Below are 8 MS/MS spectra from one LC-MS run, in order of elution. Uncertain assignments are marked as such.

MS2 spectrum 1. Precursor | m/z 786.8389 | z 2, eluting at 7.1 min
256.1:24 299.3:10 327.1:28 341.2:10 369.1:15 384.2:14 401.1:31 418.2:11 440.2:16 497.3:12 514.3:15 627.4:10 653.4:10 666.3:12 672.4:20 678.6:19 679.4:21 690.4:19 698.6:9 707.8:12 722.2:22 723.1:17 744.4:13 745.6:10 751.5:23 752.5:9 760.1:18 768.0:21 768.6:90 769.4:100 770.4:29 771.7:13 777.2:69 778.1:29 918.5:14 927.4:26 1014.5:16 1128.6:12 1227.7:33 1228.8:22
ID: ASGTGANSGGFNM(ox)TER (very high)
Chemical formula: C61H97N21O26S; Protein match: J domain-containing protein (Tb11.01.2720, Q383I4); Protein positions: 229-244
Peaks accounted for: 927.4 -> y8, 751.5 -> y15 2+, 679.4 -> y13 2+, 1014.5 -> y9, 1128.6 -> y10, 666.3 -> y5, 707.8 -> y14 2+, 299.3 -> b4-H2O

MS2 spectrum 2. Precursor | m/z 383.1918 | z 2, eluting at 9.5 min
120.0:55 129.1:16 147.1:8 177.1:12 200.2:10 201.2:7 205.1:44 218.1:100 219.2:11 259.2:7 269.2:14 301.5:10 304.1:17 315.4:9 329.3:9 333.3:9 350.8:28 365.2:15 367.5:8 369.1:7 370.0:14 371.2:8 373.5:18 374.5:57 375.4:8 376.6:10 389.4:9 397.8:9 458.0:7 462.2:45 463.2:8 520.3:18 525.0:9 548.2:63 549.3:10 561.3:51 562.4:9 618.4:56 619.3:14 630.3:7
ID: FGVEDAK (very high)
Chemical formula: C34H52N8O12; Protein match: Protein phosphatase (Tb03.30P12.1240, Q57Z96); Protein positions: 330-336
Peaks accounted for: 218.1 -> y2, 548.2 -> b5, 374.5 -> parent-H2O 2+, 618.4 -> y6, 561.3 -> y5, 462.2 -> y4, 205.1 -> b2, 304.1 -> b3, 129.1 -> y1-H2O, 177.1 -> a2, 549.3 -> b5 13C, 200.2 -> y2-H2O, 562.4 -> y5 13C, 333.3 -> y3, 147.1 -> y1, 463.2 -> y4 13C

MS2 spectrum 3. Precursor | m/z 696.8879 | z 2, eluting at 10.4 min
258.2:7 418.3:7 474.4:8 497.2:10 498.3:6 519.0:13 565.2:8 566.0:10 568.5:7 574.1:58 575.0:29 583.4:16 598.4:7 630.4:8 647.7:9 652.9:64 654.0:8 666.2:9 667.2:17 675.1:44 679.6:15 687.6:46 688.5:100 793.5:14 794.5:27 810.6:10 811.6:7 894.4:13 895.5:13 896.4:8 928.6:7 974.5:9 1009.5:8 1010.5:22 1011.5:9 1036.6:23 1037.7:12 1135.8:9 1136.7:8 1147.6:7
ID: TRVPLGGEHLTGR (high)
Chemical formula: C59H101N21O18; Protein match: Dehydrogenase-like protein (Tb03.27F10.410, Q57WY0); Protein positions: 325-337
Peaks accounted for: 687.6 -> parent-H2O 2+, 1036.6 -> y10, 583.4 -> y5, 793.5 -> b8-NH3, 519.0 -> y10 2+, 1037.7 -> y10 13C, 810.6 -> b8, 1135.8 -> y11, 474.4 -> b9 2+, 1136.7 -> y11 13C, 568.5 -> y11 2+, 258.2 -> b2, 811.6 -> b8 13C

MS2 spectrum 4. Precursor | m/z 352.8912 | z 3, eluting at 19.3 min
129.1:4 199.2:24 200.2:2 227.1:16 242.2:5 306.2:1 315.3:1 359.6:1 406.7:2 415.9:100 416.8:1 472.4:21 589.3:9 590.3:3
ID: LLLKPSVMR (very high)
Chemical formula: C48H89N13O11S; Protein match: RESC1/2 CYTH-like domain-containing protein (Tb07.22O10.680, Q57XL7); Protein positions: 230-238
Peaks accounted for: 415.9 -> y7 2+, 199.2 -> a2, 472.4 -> y8 2+, 227.1 -> b2, 589.3 -> y5, 590.3 -> y5 13C, 406.7 -> y7-H2O 2+, 306.2 -> y2

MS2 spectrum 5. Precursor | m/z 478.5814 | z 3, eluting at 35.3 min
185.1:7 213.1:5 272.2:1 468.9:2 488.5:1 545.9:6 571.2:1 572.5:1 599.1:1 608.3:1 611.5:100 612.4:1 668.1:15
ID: VLMDEVEDSLRK (high)
Chemical formula: C60H104N16O22S; Protein match: Pentacotripeptide-repeat region of PRORP domain-containing protein (Tb03.5L5.360, Q580V1); Protein positions: 370-381
Peaks accounted for: 611.5 -> y10 2+, 668.1 -> y11 2+, 185.1 -> a2, 545.9 -> y9 2+, 213.1 -> b2

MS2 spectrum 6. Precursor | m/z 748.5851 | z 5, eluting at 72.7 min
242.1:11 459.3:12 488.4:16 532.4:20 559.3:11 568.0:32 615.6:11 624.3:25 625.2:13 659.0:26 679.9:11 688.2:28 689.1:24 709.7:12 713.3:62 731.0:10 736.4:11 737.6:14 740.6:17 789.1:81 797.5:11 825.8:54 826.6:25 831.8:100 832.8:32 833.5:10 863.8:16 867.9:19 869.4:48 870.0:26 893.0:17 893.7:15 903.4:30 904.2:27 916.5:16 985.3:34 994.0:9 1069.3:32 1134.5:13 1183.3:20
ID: GRFNMDEAAAALQLNPAYAAALYRPLNYTFHIR (high)
Chemical formula: C170H256N48O46S; Protein match: Uncharacterized protein (10C8.95, Q587H8); Protein positions: 24-56
Peaks accounted for: 831.8 -> y21 3+, 789.1 -> y20 3+, 713.3 -> y18 3+, 869.4 -> y22 3+, 985.3 -> y16 2+, 1069.3 -> y18 2+, 568.0 -> b11 2+, 903.4 -> b8-H2O or y15 2+, 688.2 -> b13 2+, 659.0 -> y10 2+, 624.3 -> b12 2+, 532.4 -> b10 2+ or y8 2+, 867.9 -> y14 2+, 893.0 -> y23 3+ or b25 3+, 740.6 -> y11 2+, 916.5 -> y24 3+, 1134.5 -> b11, 994.0 -> b19-H2O 2+

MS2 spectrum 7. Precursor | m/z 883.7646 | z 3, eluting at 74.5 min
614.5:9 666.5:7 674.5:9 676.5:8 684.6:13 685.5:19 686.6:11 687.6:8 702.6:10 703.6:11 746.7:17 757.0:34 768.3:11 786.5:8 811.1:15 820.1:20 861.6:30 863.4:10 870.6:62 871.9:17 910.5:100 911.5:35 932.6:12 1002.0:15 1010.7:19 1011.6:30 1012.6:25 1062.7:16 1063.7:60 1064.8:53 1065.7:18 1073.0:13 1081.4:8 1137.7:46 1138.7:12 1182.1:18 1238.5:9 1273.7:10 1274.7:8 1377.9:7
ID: DATAEAAGVTHIPAADFTPFC(cam)AFLR (very high)
Chemical formula: C119H177N31O36S; Protein match: Uncharacterized protein (Tb07.13M20.300, Q57YB5); Protein positions: 831-855
Peaks accounted for: 910.5 -> y7, 870.6 -> b18 2+, 1063.7 -> b21-H2O 2+, 1137.7 -> b12, 911.5 -> y7 13C, 757.0 -> y13 2+, 861.6 -> b18-H2O 2+, 1011.6 -> y8, 1012.6 -> y8 13C, 820.1 -> b17 2+, 1010.7 -> y18 2+, 746.7 -> b16 2+, 811.1 -> b17-H2O 2+, 1138.7 -> b12 13C, 932.6 -> y16 2+, 768.3 -> b9-H2O, 1273.7 -> y10, 1238.5 -> b24 2+, 1274.7 -> y10 13C, 786.5 -> b9, 666.5 -> y5

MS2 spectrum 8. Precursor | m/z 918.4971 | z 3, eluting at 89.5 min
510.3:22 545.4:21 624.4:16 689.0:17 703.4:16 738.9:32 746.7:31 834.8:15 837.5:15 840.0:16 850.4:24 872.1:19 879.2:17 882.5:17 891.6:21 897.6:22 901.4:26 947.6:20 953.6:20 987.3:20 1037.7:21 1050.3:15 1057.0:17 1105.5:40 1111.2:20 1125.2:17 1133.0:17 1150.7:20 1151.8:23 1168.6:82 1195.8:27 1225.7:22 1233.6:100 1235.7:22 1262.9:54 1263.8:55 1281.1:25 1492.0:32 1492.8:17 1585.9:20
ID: GSNASQPDGAGIIPLLPIVYETTIGAAK (low)
Peaks accounted for: 1233.6 -> b25 2+, 1168.6 -> b13, 1262.9 -> y12, 1105.5 -> y22 2+, 1492.0 -> b16, 746.7 -> b16 2+, 1195.8 -> b24-H2O 2+, 901.4 -> b19 2+, 850.4 -> y16 2+, 545.4 -> b6, 1037.7 -> b12-H2O, 1585.9 -> y15, 1150.7 -> b13-H2O, 953.6 -> y9, 1492.8 -> b16 13C, 1057.0 -> y21 2+, 624.4 -> b7-H2O or b14-H2O 2+

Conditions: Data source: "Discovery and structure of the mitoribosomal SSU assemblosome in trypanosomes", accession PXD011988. The material is from Trypanosoma brucei brucei TREU927. Conditions of this sample: strain: TREU927; material: affinity-purified mitoribosomal small subunit assembly intermediate. The proteins underwent trypsin digestion. The instrument in this experiment was LTQ Orbitrap Elite. The fragment scans are low resolution (about ±0.5 m/z).